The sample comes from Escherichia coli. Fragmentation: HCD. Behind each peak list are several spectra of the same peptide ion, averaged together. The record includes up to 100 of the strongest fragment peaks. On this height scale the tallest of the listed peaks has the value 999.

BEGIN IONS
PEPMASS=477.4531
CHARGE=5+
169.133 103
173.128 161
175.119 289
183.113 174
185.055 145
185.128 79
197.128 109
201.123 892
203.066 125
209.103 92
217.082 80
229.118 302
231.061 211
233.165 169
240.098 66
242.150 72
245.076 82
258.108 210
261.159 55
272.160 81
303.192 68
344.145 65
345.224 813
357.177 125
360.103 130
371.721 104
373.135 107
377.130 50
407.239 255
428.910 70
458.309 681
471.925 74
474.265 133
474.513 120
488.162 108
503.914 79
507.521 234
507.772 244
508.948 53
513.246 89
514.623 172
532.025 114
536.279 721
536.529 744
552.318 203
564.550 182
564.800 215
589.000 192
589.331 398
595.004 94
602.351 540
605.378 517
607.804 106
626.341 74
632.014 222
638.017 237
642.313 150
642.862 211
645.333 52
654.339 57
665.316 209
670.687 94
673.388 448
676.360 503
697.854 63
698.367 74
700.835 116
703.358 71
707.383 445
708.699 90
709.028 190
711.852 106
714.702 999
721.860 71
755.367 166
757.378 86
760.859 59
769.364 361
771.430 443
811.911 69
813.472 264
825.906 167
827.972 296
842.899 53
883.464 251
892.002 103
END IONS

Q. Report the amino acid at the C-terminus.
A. R, that is, arginine.

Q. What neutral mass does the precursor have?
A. Neutral mass = 5 × (m/z − 1.00728) = 2382.229 Da.

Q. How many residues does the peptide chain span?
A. The peptide is 21 residues long.

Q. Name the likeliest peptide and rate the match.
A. GALDDEQLKESIRDAHFIGLR (very strong, 99%)

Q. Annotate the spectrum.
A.
- y18+++, 714.702
- int. SI, 201.123
- y3, 345.224
- y4, 458.309
- y5, 605.378
- y17+++, 676.360
- y12++, 707.383
- y13++, 771.430
- int. LD, 229.118
- y14++, 827.972
- y1, 175.119
- y7, 813.472
- y7++, 407.239
- y16+++, 638.017
- int. DD, 231.061
- y11++, 642.862
- int. EQ, 258.108
- y14+++, 552.318
- int. SI-H2O, 183.113
- y13+++, 514.623
- int. FI-CO, 233.165
- int. SI-CO, 173.128
- int. DDE, 360.103
- b4, 357.177
- int. DD-CO, 203.066
- int. DDEQ, 488.162
- int. DEQ, 373.135
- y6++, 371.721
- y15++, 892.002
- y15+++, 595.004
- int. AH, 209.103
- int. DE, 245.076
- int. ES, 217.082
- int. AL, 185.128
- y12+++, 471.925
- b3, 242.150
- y11+++, 428.910
- y5++, 303.192
- int. EQ-H2O, 240.098
- int. LDD, 344.145
- int. FI, 261.159

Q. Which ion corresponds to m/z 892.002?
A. mz=892.002; ion=y15++; description=the last 15 residues (QLKESIRDAHFIGLR), charge 2+

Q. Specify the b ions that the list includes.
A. b3 and b4.